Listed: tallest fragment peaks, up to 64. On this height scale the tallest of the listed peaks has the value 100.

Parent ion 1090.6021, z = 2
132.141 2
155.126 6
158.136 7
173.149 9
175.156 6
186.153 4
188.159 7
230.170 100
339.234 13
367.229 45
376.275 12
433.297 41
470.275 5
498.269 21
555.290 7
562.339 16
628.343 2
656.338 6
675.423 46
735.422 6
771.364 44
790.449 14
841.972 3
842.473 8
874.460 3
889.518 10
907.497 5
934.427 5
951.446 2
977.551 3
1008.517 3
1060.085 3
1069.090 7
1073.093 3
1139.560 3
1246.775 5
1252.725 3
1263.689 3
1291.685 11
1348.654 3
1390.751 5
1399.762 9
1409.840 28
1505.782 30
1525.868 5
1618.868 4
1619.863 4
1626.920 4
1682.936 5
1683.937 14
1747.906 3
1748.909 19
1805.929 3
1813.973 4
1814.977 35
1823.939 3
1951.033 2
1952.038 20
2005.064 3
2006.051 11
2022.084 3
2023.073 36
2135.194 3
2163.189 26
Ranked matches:
1) (+229.16)-HMGTDYK(+229.16)VDIEGK(+229.16) - 99%
Calculated mass: 2179.1916 Da; Explained intensity: 65%
Assigned peaks: intact tag (230.17), a1 (339.23), b1 (367.23), y1 (376.28), y2 (433.30), a2 (470.28), b2 (498.27), b3 (555.29), y3 (562.34), a4 (628.34), b4 (656.34), y4 (675.42), internal DYK(+229.16)V (735.42), b5 (771.36), y5 (790.45), y11(2+) (841.97), b11(2+) (874.46), y6 (889.52), y12(2+) (907.50), b6 (934.43), y7 (1246.78), a7 (1263.69), b7 (1291.69), b8 (1390.75), y8 (1409.84), b9 (1505.78), b10 (1618.87), b10 isotope (1619.86), y11 (1682.94), b11 (1747.91), y12 (1813.97)

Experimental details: The sample originates from Staphylococcus aureus. Sample conditions: tmt mix: ticagrelor doses and temperatures (2D thermal proteome profiling). Cleavage enzyme: trypsin. Acquired on Q Exactive.